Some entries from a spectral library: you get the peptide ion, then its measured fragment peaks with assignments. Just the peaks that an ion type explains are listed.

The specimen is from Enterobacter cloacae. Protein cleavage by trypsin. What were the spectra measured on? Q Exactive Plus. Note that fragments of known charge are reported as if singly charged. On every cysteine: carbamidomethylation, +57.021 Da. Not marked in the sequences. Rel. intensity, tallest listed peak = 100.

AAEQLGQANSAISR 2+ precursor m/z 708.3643
101.072;3 imm(Q)
102.056;5 imm(E)
115.088;5 a2
143.082;11 b2
175.120;6 y1
185.129;2 int(AI)
186.088;3 int(GQ)
201.087;3 int(AE)
240.099;7 int(EQ-H2O)
258.109;15 int(EQ)
262.151;11 y2
272.125;6 b3
299.173;10 int(QLG)
329.145;4 int(AEQ)
353.182;4 int(EQL-H2O)
371.195;2 int(EQL)
375.236;3 y3
400.184;7 b4
446.272;3 y4
485.270;3 a5
513.270;5 b5
533.307;6 y5
647.352;14 y6
718.387;24 y7
846.443;11 y8
886.437;8 y9-NH3
903.466;100 y9
1016.552;39 y10
1126.598;8 y11-H2O
1144.602;4 y11
Chance of being right: 99%

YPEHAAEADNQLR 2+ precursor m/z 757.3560
110.072;38 imm(H)
136.076;33 imm(Y)
175.119;35 y1
233.129;14 a2
271.179;14 y2-NH3
527.226;16 b4
530.303;36 y4
627.297;15 y11 2+
716.367;14 y6
916.438;71 y8
987.487;80 y9
1124.553;100 y10
1350.636;63 y12
Chance of being right: 99%

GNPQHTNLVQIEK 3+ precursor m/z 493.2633
102.056;16 imm(E)
110.072;79 imm(H)
129.103;100 y1-H2O
130.087;40 y1-NH3
147.113;71 y1
155.045;43 b2-NH3
172.072;40 b2
258.145;25 y2-H2O
276.156;22 y2
389.239;23 y3
517.299;36 y4
616.370;25 y5
691.358;11 int(PQHTNL)
732.309;12 b7-NH3
1063.594;17 y9-H2O
1081.600;29 y9
1288.702;15 y11-H2O
1306.715;44 y11
Chance of being right: 99%

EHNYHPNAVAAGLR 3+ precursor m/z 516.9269
110.072;39 imm(H)
136.076;20 imm(Y)
158.093;8 y1-NH3
175.120;24 y1
184.108;6 int(PN-CO)
212.104;23 int(PN)
249.099;29 b2-H2O
267.109;22 b2
283.141;19 int(PNA)
301.130;8 int(YH)
328.198;5 y3-NH3
345.226;9 y3
363.143;20 b3-H2O
381.156;18 b3
416.263;26 y4
487.300;100 y5
526.206;19 b4-H2O
544.216;9 b4
586.369;39 y6
653.281;13 a5
657.406;46 y7
663.264;20 b5-H2O
681.278;12 b5
771.451;43 y8
868.503;96 y9
874.361;43 b7-H2O
892.372;7 b7
945.397;32 b8-H2O
963.414;9 b8
1005.568;8 y10
1115.510;11 b10-H2O
1265.651;5 y12-NH3
1282.673;17 y12
Chance of being right: 99%